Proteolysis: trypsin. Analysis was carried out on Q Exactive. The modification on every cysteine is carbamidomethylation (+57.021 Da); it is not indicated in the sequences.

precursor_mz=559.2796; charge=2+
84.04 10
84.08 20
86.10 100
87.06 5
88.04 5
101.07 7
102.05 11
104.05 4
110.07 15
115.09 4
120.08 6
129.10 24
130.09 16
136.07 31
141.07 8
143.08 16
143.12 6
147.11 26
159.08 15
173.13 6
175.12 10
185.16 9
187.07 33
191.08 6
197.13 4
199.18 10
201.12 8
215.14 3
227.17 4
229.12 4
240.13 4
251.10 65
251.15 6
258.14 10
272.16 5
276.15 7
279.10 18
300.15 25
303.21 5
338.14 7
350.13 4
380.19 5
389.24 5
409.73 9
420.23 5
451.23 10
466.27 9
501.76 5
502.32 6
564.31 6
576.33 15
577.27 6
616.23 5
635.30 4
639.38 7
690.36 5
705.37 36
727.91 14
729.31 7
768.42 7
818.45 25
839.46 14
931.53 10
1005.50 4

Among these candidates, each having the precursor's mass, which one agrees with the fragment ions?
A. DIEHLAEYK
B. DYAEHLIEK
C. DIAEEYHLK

B, peptide DYAEHLIEK.

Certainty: 99%
Explained peaks: [(84.04, "immonium E-H2O"), (84.08, "immonium K-NH3"), (86.10, "immonium L/I"), (88.04, "a1"), (102.05, "immonium E"), (110.07, "immonium H"), (129.10, "y1-H2O"), (130.09, "y1-NH3"), (136.07, "immonium Y"), (147.11, "y1"), (199.18, "internal LI-CO"), (227.17, "internal LI"), (251.10, "a2"), (251.15, "internal HL"), (258.14, "y2-H2O"), (276.15, "y2"), (279.10, "b2"), (338.14, "internal AEH"), (350.13, "b3"), (380.19, "internal EHL"), (389.24, "y3"), (420.23, "y7(2+)"), (451.23, "internal AEHL"), (501.76, "y8(2+)"), (502.32, "y4"), (616.23, "b5"), (639.38, "y5"), (729.31, "b6"), (768.42, "y6"), (839.46, "y7")]
Probable co-eluting peptide: GELLECIRK/2 at m/z 559.30, with b2 187.07, b3 300.15, y2 303.21, y4 576.33, y5 705.37, y6 818.45, y7 931.53